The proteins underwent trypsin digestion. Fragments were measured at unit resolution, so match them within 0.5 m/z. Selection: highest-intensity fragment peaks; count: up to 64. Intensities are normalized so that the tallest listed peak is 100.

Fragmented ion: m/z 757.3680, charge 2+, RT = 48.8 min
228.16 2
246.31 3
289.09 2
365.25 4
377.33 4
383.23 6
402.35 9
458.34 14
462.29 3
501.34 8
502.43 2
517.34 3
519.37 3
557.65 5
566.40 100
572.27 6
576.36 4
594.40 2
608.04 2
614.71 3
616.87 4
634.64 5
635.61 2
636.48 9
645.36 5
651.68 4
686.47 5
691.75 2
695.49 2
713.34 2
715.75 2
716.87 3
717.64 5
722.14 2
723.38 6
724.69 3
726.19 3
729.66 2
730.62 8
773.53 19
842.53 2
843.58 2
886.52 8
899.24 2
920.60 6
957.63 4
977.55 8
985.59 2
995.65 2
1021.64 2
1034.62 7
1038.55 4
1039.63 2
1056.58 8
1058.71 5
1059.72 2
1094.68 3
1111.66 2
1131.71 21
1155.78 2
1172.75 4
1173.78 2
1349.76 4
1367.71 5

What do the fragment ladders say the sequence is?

The precursor m/z of 757.3680 at charge 2+ translates to a neutral mass of 1512.721 Da.

We read the y series from the C-terminus, starting from water plus a proton (19.018):
y2 246.31: +227.29 = a gap that could be A + R, or K/Q + V, or L/I + N
y4 458.34: +212.03 = a gap that could be D + P, or L/I + V
y5 572.27: +113.93 = N
y6 686.47: +114.20 = N
y7 773.53: +87.06 = S
y8 920.60: +147.07 = F
y9 977.55: +56.95 = G
y10 1034.62: +57.07 = G
y11 1131.71: +97.09 = P
Intact peptide (MH+) less the final y ion: 382.02 = an unassigned stretch

From a start of one proton (1.007), the b ions read from the N-terminal end:
b? 383.23: +382.22 = an unassigned stretch
b? 594.40: +211.17 = a gap that could be N + P
b? 1056.58: +462.18 = an unassigned stretch
b? 1367.71: +311.13 = an unassigned stretch
Beyond the last b ion, up to the whole peptide (MH+, less water): 128.01 = K/Q

Joining the ladders at b 1367.71 and y 246.31: 99.28 = V

Combined: <382.22>PGGFSNN<212.03>V(K/Q). These steps give only the mass of each gap.

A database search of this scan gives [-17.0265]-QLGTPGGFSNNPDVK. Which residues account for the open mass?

[-17.0265]-QLGT weighs 382.185, for the gap of 382.22.
PD weighs 212.080, for the gap of 212.03.
Its calculated mass is 1512.721 Da, and the precursor gives 1512.721.

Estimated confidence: 0.99
Interpreted peaks: 246.31 y2 +VK | 458.34 y4 +PD | 572.27 y5 +N | 686.47 y6 +N | 773.53 y7 +S | 920.60 y8 +F | 977.55 y9 +G | 1034.62 y10 +G | 1131.71 y11 +P | 566.40 y11^2+ | 616.87 y12^2+ +T | 645.36 y13^2+ +G | 383.23 b4 | 594.40 b7 +PGG | 1056.58 b11 | 1367.71 b14 +PDV | 636.48 y13-18^2+ | 365.25 b4-18 | 462.29 b5-18 | 519.37 b6-18 | 576.36 b7-18 | 723.38 b8-18 | 1038.55 b11-18 | 1349.76 b14-18